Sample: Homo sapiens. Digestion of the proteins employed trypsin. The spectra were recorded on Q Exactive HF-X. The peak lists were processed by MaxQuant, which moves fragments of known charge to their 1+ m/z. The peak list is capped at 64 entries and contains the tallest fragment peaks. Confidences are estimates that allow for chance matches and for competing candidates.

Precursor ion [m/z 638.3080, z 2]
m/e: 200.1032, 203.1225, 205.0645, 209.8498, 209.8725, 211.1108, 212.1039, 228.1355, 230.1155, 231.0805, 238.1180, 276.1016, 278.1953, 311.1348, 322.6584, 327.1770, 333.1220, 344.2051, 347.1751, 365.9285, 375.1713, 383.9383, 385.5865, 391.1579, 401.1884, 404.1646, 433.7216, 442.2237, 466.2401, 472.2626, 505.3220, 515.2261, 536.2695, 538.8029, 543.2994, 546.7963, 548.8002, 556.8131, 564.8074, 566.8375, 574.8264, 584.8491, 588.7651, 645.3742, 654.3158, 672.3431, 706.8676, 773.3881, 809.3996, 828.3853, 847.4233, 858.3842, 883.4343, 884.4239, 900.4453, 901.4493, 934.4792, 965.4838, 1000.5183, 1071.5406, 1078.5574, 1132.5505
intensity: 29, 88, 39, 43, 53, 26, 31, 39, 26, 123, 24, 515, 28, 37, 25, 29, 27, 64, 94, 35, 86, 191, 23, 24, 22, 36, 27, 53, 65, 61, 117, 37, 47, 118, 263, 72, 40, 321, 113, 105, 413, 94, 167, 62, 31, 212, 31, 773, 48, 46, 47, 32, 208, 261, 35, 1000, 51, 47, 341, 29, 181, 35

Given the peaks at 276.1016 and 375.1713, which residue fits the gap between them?
The residue mass of valine (V) is 99.0684, which matches the gap of 99.0697.

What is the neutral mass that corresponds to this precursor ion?
Multiplying (m/z − 1.00728) by 2 gives a neutral mass of 1274.601 Da.

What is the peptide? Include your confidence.
1. SGMVQTEAQYR[Label:13C(6)], firm

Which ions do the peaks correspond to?
mz,ion
901.4493,y7
773.3881,y6
276.1016,b3
1000.5183,y8
543.2994,y4
884.4239,y7-NH3
672.3431,y5
883.4343,y7-H2O
347.1751,a4
375.1713,b4
344.2051,y2
472.2626,y3
442.2237,y7-H2O^2
228.1355,int. VQ
212.1039,int. QT-H2O
200.1032,int. AQ
327.1770,y2-NH3
230.1155,int. QT

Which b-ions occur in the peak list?
b3 and b4.